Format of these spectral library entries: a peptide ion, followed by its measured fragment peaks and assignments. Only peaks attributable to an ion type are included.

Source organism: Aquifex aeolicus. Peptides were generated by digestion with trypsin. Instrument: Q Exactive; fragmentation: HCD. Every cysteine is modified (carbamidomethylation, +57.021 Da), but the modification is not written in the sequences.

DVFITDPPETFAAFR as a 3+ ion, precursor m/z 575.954
[175.119,17.9][y(1)] [187.108,100.0][a(2)]
[215.103,35.1][b(2)] [215.138,15.8][int IT]
[227.102,11.5][int PE] [233.165,31.8][int FI-CO]
[261.158,16.7][int FI] [324.156,10.0][int PPE]
[362.170,24.7][b(3)] [393.224,13.3][y(3)]
[464.261,31.1][y(4)] [469.741,14.1][y(8)^2]
[477.236,10.7][int FITD] [509.263,18.1][y(9)-H2O^2]
[518.267,68.2][y(9)^2] [611.331,26.0][y(5)]
[712.376,30.5][y(6)] [841.419,16.5][y(7)]
[938.472,35.5][y(8)] [1035.522,41.9][y(9)]
Confidence: confident

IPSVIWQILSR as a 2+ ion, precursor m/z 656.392
[157.097,9.5][int PS-CO] [175.119,15.0][y(1)]
[183.149,41.3][a(2)] [185.092,21.8][int PS]
[211.144,27.6][b(2)] [262.150,9.4][y(2)]
[266.149,19.8][int PSV-H2O] [284.160,36.7][int PSV]
[298.176,11.1][b(3)] [369.249,19.3][a(4)]
[375.234,8.9][y(3)] [379.234,8.1][b(4)-H2O]
[397.244,26.3][b(4)] [488.319,12.2][y(4)]
[599.850,34.0][y(10)^2] [616.376,28.1][y(5)]
[802.456,100.0][y(6)] [915.539,68.2][y(7)]
[1014.607,27.4][y(8)] [1101.639,72.3][y(9)]
[1198.692,25.2][y(10)]
Confidence: confident

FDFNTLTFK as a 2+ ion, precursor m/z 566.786
[235.107,77.8][a(2)] [263.102,64.0][b(2)]
[294.182,36.2][y(2)] [395.229,43.9][y(3)]
[609.364,24.5][y(5)] [723.407,47.6][y(6)]
[870.471,100.0][y(7)] [985.498,57.9][y(8)]
Confidence: confident

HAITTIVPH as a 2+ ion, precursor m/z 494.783
[156.077,48.2][y(1)] [181.109,19.8][a(2)]
[197.128,5.4][int VP] [209.104,40.6][b(2)]
[215.139,6.5][int IT] [235.120,52.7][y(2)-H2O]
[253.130,100.0][y(2)] [304.177,12.5][b(3)-H2O]
[322.187,25.8][b(3)] [352.197,6.7][y(3)]
[405.225,6.0][b(4)-H2O] [506.274,13.3][b(5)-H2O]
[524.282,18.6][b(5)] [619.357,23.6][b(6)-H2O]
[637.368,19.7][b(6)] [708.440,5.2][a(7)]
[718.423,6.8][b(7)-H2O] [736.435,13.7][b(7)]
Confidence: confident

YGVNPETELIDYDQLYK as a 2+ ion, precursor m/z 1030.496
[221.092,51.4][b(2)] [310.176,29.5][y(2)]
[320.160,35.2][b(3)] [434.203,42.2][b(4)]
[813.894,22.5][y(13)^2] [829.412,28.3][y(6)]
[944.435,57.4][y(7)] [1057.521,45.2][y(8)]
[1170.604,37.3][y(9)] [1400.692,46.9][y(11)]
[1626.793,100.0][y(13)]
Confidence: confident